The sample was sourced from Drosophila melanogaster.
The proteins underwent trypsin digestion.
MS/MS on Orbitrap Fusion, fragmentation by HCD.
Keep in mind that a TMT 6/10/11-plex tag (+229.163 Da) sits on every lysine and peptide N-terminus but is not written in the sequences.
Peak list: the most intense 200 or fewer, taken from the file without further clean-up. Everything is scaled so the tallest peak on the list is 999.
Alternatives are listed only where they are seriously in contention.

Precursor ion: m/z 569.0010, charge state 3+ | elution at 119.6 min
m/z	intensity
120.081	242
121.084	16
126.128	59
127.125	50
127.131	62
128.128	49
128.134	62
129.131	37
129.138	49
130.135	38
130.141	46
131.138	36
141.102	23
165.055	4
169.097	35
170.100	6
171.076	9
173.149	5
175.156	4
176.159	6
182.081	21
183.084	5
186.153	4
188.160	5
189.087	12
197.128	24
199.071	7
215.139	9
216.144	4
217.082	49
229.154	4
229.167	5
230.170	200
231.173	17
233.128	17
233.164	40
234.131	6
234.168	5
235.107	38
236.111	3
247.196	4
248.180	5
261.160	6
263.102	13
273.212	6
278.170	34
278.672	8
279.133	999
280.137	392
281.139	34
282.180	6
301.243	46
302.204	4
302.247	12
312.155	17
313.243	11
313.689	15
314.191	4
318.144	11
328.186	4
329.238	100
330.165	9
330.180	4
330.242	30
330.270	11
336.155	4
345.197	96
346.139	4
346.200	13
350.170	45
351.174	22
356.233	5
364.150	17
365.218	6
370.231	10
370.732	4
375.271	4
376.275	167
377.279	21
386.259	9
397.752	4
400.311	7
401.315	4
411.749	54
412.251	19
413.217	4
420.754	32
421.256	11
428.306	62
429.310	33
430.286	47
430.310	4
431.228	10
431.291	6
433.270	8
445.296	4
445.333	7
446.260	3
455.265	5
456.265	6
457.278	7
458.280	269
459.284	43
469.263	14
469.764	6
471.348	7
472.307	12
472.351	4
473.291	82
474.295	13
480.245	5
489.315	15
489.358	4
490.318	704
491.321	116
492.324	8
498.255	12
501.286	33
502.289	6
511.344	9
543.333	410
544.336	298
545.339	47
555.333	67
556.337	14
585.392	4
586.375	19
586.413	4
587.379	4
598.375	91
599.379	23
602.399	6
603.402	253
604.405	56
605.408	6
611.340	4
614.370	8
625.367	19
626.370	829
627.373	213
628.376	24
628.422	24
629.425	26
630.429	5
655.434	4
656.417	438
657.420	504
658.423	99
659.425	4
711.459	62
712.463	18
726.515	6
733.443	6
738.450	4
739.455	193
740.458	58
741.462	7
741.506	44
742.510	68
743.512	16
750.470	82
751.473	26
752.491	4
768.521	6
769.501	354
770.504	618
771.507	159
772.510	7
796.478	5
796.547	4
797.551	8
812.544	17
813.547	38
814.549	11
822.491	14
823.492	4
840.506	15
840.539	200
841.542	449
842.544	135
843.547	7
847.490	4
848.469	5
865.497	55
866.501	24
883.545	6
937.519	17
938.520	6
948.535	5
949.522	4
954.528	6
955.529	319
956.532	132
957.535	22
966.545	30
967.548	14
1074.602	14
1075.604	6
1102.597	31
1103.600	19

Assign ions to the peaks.
376.275 [y1], 490.318 [y2], 603.402 [y3], 302.204 [y3^2+], 750.470 [y4], 865.497 [y5], 966.545 [y6], 345.197 [b1], 458.280 [b2], 555.333 [b3], 626.370 [b4], 739.455 [b5], 840.506 [b6], 955.529 [b7], 1102.597 [b8], 472.307 [y2-H2O], 473.291 [y2-NH3], 585.392 [y3-H2O], 586.375 [y3-NH3], 733.443 [y4-NH3], 847.490 [y5-H2O], 848.469 [y5-NH3], 948.535 [y6-H2O], 949.522 [y6-NH3], 822.491 [b6-H2O], 937.519 [b7-H2O], 430.286 [a2], 598.375 [a4], 711.459 [a5], 1074.602 [a8], 282.180 [int. LPA], 312.155 [int. ITD-H2O], 330.165 [int. ITD], 346.139 [int. TDF-H2O], 364.150 [int. TDF], 498.255 [int. PAITD], 120.081 [immonium F], 230.170 [intact tag], 126.128 [reporter], 127.125 [reporter], 127.131 [reporter], 128.128 [reporter], 128.134 [reporter], 129.131 [reporter], 129.138 [reporter], 130.135 [reporter], 130.141 [reporter], 131.138 [reporter], 121.084 [immonium F isotope], 231.173 [intact tag isotope], 346.200 [b1 isotope], 377.279 [y1 isotope], 431.291 [a2 isotope], 459.284 [b2 isotope], 474.295 [y2-NH3 isotope], 491.321 [y2 isotope], 492.324 [y2 2nd isotope], 556.337 [b3 isotope], 587.379 [y3-NH3 isotope], 599.379 [a4 isotope], 604.405 [y3 isotope], 605.408 [y3 2nd isotope], 627.373 [b4 isotope], 628.376 [b4 2nd isotope], 712.463 [a5 isotope], 740.458 [b5 isotope], 741.462 [b5 2nd isotope], 751.473 [y4 isotope], 823.492 [b6-H2O isotope], 866.501 [y5 isotope], 938.520 [b7-H2O isotope], 956.532 [b7 isotope], 957.535 [b7 2nd isotope], 967.548 [y6 isotope], 1075.604 [a8 isotope], 1103.600 [b8 isotope]

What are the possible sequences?
DLPAITDFINK, 99%

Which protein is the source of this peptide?
Thioredoxin domain-containing protein 5 homolog (prtp, Q9VYV3), residues 132 to 142.

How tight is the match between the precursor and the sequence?
The computed m/z is 569.0027; the error is therefore -3.0 ppm.